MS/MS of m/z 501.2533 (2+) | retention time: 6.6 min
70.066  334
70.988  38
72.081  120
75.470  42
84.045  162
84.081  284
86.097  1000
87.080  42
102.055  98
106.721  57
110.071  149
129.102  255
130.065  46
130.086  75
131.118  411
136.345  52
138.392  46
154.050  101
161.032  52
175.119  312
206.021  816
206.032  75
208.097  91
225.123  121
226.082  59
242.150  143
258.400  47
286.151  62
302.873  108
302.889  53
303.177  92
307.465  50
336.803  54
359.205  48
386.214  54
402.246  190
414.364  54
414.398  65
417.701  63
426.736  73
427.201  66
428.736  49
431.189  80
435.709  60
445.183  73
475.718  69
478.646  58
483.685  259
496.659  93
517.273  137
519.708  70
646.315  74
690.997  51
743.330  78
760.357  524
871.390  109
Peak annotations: 175.119 y1 | 303.177 y2 | 402.246 y3 | 517.273 y4 | 646.315 y5 | 760.357 y6 | 242.150 b2 | 286.151 y2-NH3 | 743.330 y6-NH3 | 871.390 y7-NH3 | 435.709 y7-H2O^2 | 225.123 b2-NH3 | 72.081 immonium V | 84.045 immonium E-H2O | 86.097 immonium L/I | 102.055 immonium E
Sequence: LQNEDVQR
Match confidence: 0.99
Lower-ranked matches: none
Modifications: none
Chemical formula: C40H68N14O16
Mass error: -1.7 ppm
Explained intensity: 42%
Backbone bonds with an ion: 6 of 7
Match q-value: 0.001
Protein: Plakophilin-2 (Pkp2, Q9CQ73)
Position in protein: 364-371
Organism: Mus musculus
Stretches of unproven order: L1-Q2

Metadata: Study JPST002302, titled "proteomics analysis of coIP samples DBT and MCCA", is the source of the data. The sample was taken from Mus musculus. The digest was prepared with trypsin. Recorded with HCD fragmentation (instrument: Q Exactive).